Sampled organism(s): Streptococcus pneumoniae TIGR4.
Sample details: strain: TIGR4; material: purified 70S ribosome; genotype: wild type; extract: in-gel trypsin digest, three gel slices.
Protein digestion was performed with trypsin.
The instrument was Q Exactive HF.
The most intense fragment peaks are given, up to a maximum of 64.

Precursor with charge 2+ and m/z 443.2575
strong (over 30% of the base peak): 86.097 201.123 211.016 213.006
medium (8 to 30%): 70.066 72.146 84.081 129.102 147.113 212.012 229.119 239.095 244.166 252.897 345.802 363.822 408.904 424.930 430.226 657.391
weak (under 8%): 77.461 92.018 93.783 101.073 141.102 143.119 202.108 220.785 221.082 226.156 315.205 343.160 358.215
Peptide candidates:
- DLVKDAPK	0.99
Molecular formula: C39H68N10O13
Error: +4.2 ppm
Explained intensity: 40%
Backbone bonds with an ion: 5 of 7
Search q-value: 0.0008
Organism: Streptococcus pneumoniae
Measured neutral mass: 884.500 Da
Order not shown by the fragments: D1-L2, V3-K4
Interpreted peaks:
147.113  y1 +K
244.166  y2 +P
315.205  y3 +A
430.226  y4 +D
657.391  y6 +VK
229.119  b2 +DL
129.102  y1-H2O
226.156  y2-H2O
201.123  a2
70.066  Imm-P
84.081  Imm-K-NH3
86.097  Imm-L/I